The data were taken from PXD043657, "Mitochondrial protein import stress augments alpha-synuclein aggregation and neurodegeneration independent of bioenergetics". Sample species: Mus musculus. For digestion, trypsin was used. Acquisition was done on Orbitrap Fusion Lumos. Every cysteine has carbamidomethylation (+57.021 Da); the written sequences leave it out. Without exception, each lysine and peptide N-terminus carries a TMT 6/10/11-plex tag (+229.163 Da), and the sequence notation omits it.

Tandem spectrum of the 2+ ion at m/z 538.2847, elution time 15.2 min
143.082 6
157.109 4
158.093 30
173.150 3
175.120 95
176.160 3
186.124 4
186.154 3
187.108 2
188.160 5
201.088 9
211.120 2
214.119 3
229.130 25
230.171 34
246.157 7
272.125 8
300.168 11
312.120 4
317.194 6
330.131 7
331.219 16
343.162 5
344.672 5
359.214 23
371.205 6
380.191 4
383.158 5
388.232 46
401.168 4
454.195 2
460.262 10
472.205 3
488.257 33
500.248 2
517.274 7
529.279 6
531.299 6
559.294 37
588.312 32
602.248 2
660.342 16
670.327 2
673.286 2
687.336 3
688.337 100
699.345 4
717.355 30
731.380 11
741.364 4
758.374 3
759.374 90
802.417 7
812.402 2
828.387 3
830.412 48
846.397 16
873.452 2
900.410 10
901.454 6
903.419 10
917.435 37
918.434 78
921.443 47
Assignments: 175.12 is y1 +R, 246.16 is y2 +A, 317.19 is y3 +A, 388.23 is y4 +A, 517.27 is y5 +E, 588.31 is y6 +A, 717.36 is y7 +E, 359.21 is b1 +E, 488.26 is b2 +E, 559.29 is b3 +A, 688.34 is b4 +E, 759.37 is b5 +A, 830.41 is b6 +A, 901.45 is b7 +A, 157.11 is y1-18, 158.09 is y1-17, 229.13 is y2-17, 300.17 is y3-17, 371.21 is y4-17, 500.25 is y5-17, 699.35 is y7-18, 670.33 is b4-18, 741.36 is b5-18, 812.40 is b6-18, 331.22 is a1, 460.26 is a2, 531.30 is a3, 660.34 is a4, 731.38 is a5, 802.42 is a6, 873.45 is a7, 529.28 is precursor-18^2, 143.08 is int. AA, 201.09 is int. EA, 214.12 is int. AAA, 272.13 is int. AEA, 312.12 is int. EAE-18, 330.13 is int. EAE, 343.16 is int. AEAA, 401.17 is int. EAEA, 230.17 is cleaved tag
Best hit: EEAEAAAR
Assignment confidence: 0.99
Modified residues: only the fixed ones
Formula: C41[13C]4H75N12[15N]O17
Monoisotopic mass: 1074.5508 Da
From protein: Neurofilament heavy polypeptide (Nefh, P19246)
Location: 191-198
Species: Mus musculus
Observed mass: 1074.555 Da
Stretches of unproven order: none